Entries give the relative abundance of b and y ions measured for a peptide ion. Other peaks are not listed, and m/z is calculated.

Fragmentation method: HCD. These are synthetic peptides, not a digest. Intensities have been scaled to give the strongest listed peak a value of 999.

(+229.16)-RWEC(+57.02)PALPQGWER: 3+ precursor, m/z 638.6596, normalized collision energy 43
175.119 659 y1
193.639 90 b1++
286.679 40 b2++
304.162 70 y2
351.200 490 b3++
386.271 190 b1
386.690 90 y6++
431.216 480 b4++
479.742 779 b5++
490.241 60 y3
515.260 729 b6++
547.262 370 y4
571.803 210 b7++
620.329 20 b8++
675.321 250 y5
684.358 350 b9++
701.393 160 b3
712.869 20 b10++
772.374 999 y6
861.424 70 b4
885.458 110 y7
956.495 60 y8
958.477 50 b5
1029.514 140 b6
1053.548 100 y9
1142.598 50 b7
1213.578 30 y10

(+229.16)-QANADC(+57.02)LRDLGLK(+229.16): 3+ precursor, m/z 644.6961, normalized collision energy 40
330.236 284 y4++
358.229 620 b1
376.276 820 y1
429.266 210 b2
465.800 42 y6++
489.360 210 y2
522.342 53 y7++
543.309 326 b3
546.381 725 y3
579.798 95 b8++
602.358 862 y8++
614.346 200 b4
637.311 221 b9++
659.465 473 y4
659.871 42 y9++
693.854 21 b10++
695.390 42 y10++
722.364 84 b11++
729.373 999 b5
752.411 74 y11++
774.492 337 y5
778.906 63 b12++
787.930 389 y12++
1002.488 74 b7
1203.708 32 y8
1273.616 21 b9
1574.852 32 y12

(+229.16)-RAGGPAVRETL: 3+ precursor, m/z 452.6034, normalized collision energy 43
132.102 290 y1
193.639 260 b1++
233.150 130 y2
257.669 40 b3++
286.179 260 b4++
334.706 170 b5++
370.224 999 b6++
393.229 70 y7++
419.758 420 b7++
514.330 40 b3
518.293 140 y4
571.351 60 b4
617.362 260 y5
688.399 569 y6
739.441 230 b6
785.452 170 y7
838.510 50 b7
842.473 70 y8
899.495 70 y9
970.532 120 y10

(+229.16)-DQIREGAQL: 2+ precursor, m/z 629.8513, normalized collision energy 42
132.102 170 y1
260.160 90 y2
331.198 10 y3
345.197 919 b1
371.724 290 b4++
436.245 100 b5++
464.756 100 b6++
473.256 999 b2
500.275 150 b7++
517.262 20 y5
564.304 200 b8++
586.340 509 b3
673.363 150 y6
786.447 90 y7
914.505 410 y8
928.505 10 b6
999.542 30 b7

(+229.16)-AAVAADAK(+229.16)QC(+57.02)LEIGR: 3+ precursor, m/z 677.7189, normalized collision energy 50
175.119 539 y1
232.140 210 y2
301.207 899 b1
345.224 310 y3
372.244 999 b2
471.313 639 b3
474.267 80 y4
542.350 450 b4
578.858 120 b8++
613.387 130 b5
652.371 30 y9++
728.414 500 b6
747.382 80 y6
799.451 130 b7
875.440 60 y7
1303.735 40 y9

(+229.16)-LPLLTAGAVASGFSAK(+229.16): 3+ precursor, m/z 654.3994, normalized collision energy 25
343.254 60 b1
376.276 579 y1
413.237 40 y6++
447.313 619 y2
498.290 40 y8++
534.345 979 y3
553.391 60 b3
666.475 200 b4
681.413 619 y4
738.435 999 y5
767.523 120 b5
825.467 899 y6
838.560 120 b6
895.581 140 b7
896.504 619 y7
966.619 579 b8
995.572 120 y8
1065.687 280 b9
1123.631 40 y10
1136.724 100 b10
1280.778 40 b12

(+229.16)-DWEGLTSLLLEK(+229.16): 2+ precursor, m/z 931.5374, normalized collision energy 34
345.197 979 b1
376.276 999 y1
505.318 649 y2
531.276 340 b2
618.402 619 y3
660.319 729 b3
717.341 370 b4
731.486 480 y4
830.425 500 b5
844.570 210 y5
1018.504 250 b7
1032.650 420 y7
1131.588 320 b8
1145.734 70 y8
1202.756 440 y9
1244.672 360 b9
1331.798 160 y10
1357.756 230 b10
1486.799 170 b11
1517.878 190 y11

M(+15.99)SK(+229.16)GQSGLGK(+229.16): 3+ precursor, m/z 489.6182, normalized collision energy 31
235.075 70 b2
273.694 40 y3++
296.670 60 b3++
325.181 20 b4++
376.276 270 y1
389.210 110 b5++
432.726 80 b6++
433.297 999 y2
438.261 20 y7++
461.237 50 b7++
517.779 30 b8++
546.381 210 y3
592.333 50 b3
603.403 450 y4
616.890 130 y8++
649.354 50 b4
660.406 80 y9++
690.435 519 y5
777.413 50 b5
875.515 40 y7

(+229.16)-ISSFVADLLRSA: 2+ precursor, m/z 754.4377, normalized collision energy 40
177.087 70 y2
333.188 50 y3
343.254 420 b1
430.286 170 b2
446.272 80 y4
517.318 220 b3
559.356 999 y5
664.387 450 b4
666.398 120 b10++
674.383 70 y6
709.914 40 b11++
745.420 130 y7
763.455 270 b5
834.492 110 b6
844.489 100 y8
949.519 849 b7
991.557 80 y9
1062.603 180 b8
1078.589 90 y10
1165.621 340 y11

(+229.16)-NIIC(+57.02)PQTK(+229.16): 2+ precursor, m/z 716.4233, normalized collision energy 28
344.213 699 b1
376.276 360 y1
431.736 40 y5++
457.297 999 b2
477.323 250 y2
570.381 879 b3
605.382 50 y3
730.412 859 b4
862.465 699 y5
975.549 390 y6
1056.571 70 b7
1088.634 110 y7

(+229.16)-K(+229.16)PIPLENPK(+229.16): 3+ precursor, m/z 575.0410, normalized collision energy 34
237.168 110 y2++
294.218 240 b1++
342.744 80 b2++
376.276 120 y1
399.286 999 b3++
447.812 50 b4++
463.779 190 y6++
473.328 509 y2
504.355 270 b5++
568.876 330 b6++
587.371 100 y3
587.428 70 b1
625.897 210 b7++
716.414 100 y4
797.565 80 b3
829.498 40 y5
926.551 170 y6
1007.702 10 b5
1136.688 50 y8
1250.787 20 b7

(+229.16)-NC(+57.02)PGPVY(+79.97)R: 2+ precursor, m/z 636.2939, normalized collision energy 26
175.119 470 y1
344.213 509 b1
418.149 80 y2
504.244 999 b2
601.297 60 b3
614.270 170 y4
658.318 250 b4
671.291 80 y5
768.344 789 y6
854.439 270 b6
928.375 170 y7
1097.469 170 b7